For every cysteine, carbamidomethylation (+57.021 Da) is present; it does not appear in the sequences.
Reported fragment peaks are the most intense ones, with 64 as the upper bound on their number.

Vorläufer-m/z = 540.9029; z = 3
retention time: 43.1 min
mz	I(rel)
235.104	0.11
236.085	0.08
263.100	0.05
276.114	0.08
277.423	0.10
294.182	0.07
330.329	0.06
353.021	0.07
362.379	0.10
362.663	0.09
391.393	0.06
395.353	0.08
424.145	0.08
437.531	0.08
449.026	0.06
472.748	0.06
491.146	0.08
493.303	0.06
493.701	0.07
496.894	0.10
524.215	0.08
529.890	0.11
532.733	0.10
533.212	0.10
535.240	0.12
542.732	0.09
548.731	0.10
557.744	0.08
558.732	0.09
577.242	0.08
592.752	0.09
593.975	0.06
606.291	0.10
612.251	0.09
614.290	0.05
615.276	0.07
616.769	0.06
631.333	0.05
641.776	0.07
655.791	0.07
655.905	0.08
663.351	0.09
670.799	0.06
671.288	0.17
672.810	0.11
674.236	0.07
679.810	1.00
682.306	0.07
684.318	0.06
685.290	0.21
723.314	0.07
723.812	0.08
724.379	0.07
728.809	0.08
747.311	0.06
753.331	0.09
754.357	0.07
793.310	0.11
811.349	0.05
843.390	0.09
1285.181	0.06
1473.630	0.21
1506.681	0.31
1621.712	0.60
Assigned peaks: no ion series assigned
Assignment: not identified
Neutral mass: 1619.687 Da

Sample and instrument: Species: Caulobacter vibrioides NA1000. The sample: strain: NA1000; medium: PYE. The proteins underwent trypsin digestion. MS used: timsTOF Pro.